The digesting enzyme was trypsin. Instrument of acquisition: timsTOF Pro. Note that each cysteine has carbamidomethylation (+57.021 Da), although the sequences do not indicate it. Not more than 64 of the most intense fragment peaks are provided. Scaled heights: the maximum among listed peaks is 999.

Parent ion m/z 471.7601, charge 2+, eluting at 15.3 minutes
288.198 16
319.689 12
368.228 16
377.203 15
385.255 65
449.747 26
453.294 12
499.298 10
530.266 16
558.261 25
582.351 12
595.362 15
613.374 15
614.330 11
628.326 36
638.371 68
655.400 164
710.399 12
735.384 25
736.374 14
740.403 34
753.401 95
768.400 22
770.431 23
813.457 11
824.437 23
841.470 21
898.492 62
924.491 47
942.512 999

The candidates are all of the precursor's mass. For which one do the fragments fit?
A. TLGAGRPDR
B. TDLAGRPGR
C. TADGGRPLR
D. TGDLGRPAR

C: TADGGRPLR. Matched ions (b and y): 2 for A, 3 for B, 7 for C and 2 for D.

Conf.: 99%
Interpreted peaks:
288.198 → y2
385.255 → y3
655.400 → y6
770.431 → y7
841.470 → y8
558.261 → b6
768.400 → b8
368.228 → y3-NH3
638.371 → y6-NH3
319.689 → y6-NH3++
753.401 → y7-NH3
377.203 → y7-NH3++
824.437 → y8-NH3
530.266 → a6
740.403 → a8
942.512 → parent